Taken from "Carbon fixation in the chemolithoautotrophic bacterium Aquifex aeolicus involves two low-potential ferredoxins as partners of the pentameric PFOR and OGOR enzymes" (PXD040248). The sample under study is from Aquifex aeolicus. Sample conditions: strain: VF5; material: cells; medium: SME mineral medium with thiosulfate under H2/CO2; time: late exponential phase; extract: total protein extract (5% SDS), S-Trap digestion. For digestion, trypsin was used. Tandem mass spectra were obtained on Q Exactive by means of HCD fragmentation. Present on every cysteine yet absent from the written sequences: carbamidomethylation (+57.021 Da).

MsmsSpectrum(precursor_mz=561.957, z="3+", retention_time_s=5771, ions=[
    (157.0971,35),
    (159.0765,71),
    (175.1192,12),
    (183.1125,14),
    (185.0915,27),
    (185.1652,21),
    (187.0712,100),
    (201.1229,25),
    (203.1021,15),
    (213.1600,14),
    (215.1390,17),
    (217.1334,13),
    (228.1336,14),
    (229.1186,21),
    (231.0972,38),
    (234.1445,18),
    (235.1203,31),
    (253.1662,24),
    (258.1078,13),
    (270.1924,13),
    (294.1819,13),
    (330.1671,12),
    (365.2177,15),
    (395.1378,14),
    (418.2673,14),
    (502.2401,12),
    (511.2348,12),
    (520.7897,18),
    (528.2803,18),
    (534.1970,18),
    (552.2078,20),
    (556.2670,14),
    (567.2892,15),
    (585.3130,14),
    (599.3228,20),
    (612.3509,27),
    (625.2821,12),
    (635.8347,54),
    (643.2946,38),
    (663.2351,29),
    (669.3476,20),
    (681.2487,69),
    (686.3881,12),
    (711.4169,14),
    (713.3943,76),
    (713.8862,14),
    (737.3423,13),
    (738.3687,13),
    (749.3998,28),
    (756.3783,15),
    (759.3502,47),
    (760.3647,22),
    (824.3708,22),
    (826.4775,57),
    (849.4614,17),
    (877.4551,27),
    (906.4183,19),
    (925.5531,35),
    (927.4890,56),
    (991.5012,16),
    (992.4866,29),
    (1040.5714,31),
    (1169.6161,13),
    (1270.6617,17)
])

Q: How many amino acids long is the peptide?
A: Residues: 16.

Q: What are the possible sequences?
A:
  GEAGVTEISEHLNLSK | very high, 99%

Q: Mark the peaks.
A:
y2 234.1445
y6 711.4169
y8 927.4890
y9 1040.5714
y9++ 520.7897
y10 1169.6161
y10++ 585.3130
y11 1270.6617
y11++ 635.8347
y13++ 713.8862
y14++ 749.3998
b2 187.0712
b3 258.1078
a2 159.0765
AGV internal 228.1336
VTE internal 330.1671
Likely also present: HPSDDEPFCAYAFK (3+), giving b2 235.1203, y2 294.1819, y3 365.2177, y4 528.2803, b5 552.2078, y5 599.3228, b6 681.2487, y6 759.3502, y7 906.4183